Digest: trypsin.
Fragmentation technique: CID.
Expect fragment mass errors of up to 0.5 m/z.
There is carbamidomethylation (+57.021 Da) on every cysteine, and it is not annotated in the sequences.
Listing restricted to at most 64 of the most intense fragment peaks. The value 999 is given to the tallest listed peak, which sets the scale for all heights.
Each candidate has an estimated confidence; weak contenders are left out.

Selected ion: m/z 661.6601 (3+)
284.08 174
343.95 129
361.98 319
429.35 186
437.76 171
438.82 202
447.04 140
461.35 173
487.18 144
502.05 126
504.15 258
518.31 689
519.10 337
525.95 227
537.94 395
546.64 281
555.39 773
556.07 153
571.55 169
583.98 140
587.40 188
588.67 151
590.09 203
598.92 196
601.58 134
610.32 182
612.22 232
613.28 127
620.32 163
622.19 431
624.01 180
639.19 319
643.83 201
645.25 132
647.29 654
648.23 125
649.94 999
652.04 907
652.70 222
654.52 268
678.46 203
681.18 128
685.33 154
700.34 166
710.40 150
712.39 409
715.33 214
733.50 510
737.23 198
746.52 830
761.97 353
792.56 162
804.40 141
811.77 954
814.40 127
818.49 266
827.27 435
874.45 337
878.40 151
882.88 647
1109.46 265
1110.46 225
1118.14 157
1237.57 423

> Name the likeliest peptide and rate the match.
SNQYESTSLVQVEGVNTK (99%)

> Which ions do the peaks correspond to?
- 811.77: b15^2
- 746.52: y7
- 555.39: b10^2
- 518.31: y5
- 647.29: y6
- 733.50: b13^2
- 827.27: y15^2
- 622.19: b5
- 1237.57: b11
- 761.97: b14^2
- 874.45: y8
- 1109.46: b10
- 1110.46: b10 13C
- 587.40: y11^2
- 610.32: b11-H2O^2
- 461.35: y4
- 437.76: y8^2
- 487.18: y9^2
- 648.23: y6 13C

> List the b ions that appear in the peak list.
b5, b10, b11, b13, b14 and b15.

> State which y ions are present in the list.
y4, y5, y6, y7, y8, y9, y11 and y15.

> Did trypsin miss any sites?
Missed sites: 0.